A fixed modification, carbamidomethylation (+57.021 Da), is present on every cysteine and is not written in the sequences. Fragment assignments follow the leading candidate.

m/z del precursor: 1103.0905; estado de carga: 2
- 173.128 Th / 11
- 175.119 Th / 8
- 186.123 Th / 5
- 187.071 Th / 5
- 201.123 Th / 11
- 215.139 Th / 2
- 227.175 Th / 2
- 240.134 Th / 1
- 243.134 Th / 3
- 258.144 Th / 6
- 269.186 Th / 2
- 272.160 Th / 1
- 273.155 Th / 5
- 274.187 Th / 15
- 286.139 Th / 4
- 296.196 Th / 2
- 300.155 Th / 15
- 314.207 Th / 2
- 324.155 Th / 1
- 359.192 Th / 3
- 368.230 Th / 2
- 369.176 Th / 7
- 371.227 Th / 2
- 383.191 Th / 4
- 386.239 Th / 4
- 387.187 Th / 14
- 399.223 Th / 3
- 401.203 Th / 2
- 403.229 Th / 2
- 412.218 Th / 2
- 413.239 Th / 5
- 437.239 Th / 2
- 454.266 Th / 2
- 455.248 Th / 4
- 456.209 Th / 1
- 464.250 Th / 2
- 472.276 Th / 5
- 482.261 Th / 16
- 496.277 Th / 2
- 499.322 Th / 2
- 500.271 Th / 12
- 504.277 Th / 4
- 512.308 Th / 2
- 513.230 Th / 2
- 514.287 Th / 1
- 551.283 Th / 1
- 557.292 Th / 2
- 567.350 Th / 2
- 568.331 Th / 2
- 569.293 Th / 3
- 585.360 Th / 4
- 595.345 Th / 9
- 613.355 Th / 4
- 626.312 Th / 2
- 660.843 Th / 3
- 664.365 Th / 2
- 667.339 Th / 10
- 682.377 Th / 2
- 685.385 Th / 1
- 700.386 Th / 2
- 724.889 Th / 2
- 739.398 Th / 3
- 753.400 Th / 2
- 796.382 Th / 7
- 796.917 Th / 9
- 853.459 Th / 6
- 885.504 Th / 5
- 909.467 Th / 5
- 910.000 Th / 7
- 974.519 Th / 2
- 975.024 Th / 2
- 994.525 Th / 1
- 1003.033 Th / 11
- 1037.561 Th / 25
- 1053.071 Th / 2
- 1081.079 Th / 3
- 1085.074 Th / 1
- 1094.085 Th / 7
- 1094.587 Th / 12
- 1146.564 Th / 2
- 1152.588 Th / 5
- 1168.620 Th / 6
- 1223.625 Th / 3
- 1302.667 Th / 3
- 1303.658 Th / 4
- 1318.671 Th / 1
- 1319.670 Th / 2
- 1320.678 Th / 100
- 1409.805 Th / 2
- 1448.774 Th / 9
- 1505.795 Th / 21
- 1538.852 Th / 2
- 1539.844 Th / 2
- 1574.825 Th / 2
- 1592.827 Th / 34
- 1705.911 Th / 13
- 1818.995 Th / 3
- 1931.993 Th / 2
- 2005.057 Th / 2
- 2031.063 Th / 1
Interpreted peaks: 173.13 (a2), 175.12 (y1), 186.12 (internal GK), 187.07 (internal GE), 201.12 (b2), 215.14 (internal EL-CO), 227.18 (internal LL), 240.13 (b3-H2O), 243.13 (internal EL), 258.14 (b3), 273.16 (internal SGK), 274.19 (y2), 286.14 (internal VGE), 296.20 (internal LLS-H2O), 300.16 (internal GEL), 314.21 (internal LLS), 359.19 (a4), 369.18 (b4-H2O), 371.23 (internal KIE), 386.24 (internal LSGK), 387.19 (b4), 399.22 (internal VGEL), 403.23 (y3), 412.22 (internal KPAD), 413.24 (internal GELL), 472.28 (a5), 482.26 (b5-H2O), 500.27 (b5), 504.28 (y4), 585.36 (a6), 595.35 (b6-H2O), 613.36 (b6), 660.84 (y11++), 667.34 (y5), 682.38 (b7-H2O), 700.39 (b7), 724.89 (y12++), 739.40 (b8-H2O), 753.40 (y13++), 796.38 (y6), 796.92 (y14++), 853.46 (y15++), 885.50 (b9), 909.47 (y7), 910.00 (y16++), 974.52 (y17++), 975.02 (y17++ isotope), 994.53 (y18-NH3++), 1003.03 (y18++), 1037.56 (y8), 1094.09 (prec-H2O++), 1094.59 (prec-NH3++), 1152.59 (y9), 1168.62 (b12), 1223.63 (y10), 1302.67 (y11-H2O), 1303.66 (y11-NH3), 1320.68 (y11), 1409.81 (b14), 1448.77 (y12), 1505.80 (y13), 1538.85 (b15), 1539.84 (b15 isotope), 1574.83 (y14-H2O), 1592.83 (y14), 1705.91 (y15), 1819.00 (y16), 1931.99 (b18), 2005.06 (y18), 2031.06 (b19)
Top hit: TVGELLSGKPADKIEYTEVR
Probability correct: 99%
Lower-ranked matches: none close
Theoretical neutral mass: 2204.1689 Da
Precursor error: -1.1 ppm
Intensity explained: 90%
Bonds covered: 18 of 19
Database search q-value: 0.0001
From protein: Hydrogenase, Fe-only (Cthe_0342, A3DCA1)
Organism: Acetivibrio thermocellus
Observed mass: 2204.166 Da

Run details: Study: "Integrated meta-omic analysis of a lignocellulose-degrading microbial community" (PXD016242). Sample details: organism: SEM1b microbial consortium (Ruminiclostridium thermocellum, Coprothermobacter proteolyticus, Methanothermobacter thermautotrophicus and others); material: cells from culture; medium: spruce cellulose medium; time: 13 h. The protease used was trypsin. Instrument = Q Exactive; fragmentation = HCD.